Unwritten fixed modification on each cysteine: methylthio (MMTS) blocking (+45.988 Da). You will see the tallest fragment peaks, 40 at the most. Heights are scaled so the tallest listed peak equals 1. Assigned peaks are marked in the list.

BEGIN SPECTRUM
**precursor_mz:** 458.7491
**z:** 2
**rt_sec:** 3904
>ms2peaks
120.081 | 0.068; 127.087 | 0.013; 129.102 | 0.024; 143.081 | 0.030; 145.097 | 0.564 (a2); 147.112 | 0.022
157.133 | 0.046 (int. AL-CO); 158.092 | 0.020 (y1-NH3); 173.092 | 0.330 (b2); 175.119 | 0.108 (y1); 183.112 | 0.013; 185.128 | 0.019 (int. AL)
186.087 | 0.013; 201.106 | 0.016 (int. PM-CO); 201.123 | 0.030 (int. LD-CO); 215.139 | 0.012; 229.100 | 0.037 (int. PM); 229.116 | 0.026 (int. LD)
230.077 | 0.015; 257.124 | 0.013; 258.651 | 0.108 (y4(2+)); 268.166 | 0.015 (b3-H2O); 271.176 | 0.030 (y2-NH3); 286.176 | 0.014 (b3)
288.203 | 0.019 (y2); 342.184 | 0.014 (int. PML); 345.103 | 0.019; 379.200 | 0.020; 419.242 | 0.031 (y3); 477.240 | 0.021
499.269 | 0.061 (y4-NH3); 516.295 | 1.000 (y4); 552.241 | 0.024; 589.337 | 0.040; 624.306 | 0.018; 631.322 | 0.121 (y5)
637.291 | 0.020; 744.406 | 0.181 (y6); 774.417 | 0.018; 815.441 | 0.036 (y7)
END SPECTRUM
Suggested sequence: TALDPMLR - 99%
Formula: C39H69N11O12S
Precursor mass error: -1.2 ppm
Explained intensity: 88%
Backbone bonds with an ion: 7 of 7
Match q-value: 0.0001
Measured neutral mass: 915.484 Da
Order not shown by the fragments: none

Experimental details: The sample was obtained from Marchantia polymorpha. Protease: trypsin. Measured on Orbitrap Exploris 480 (HCD).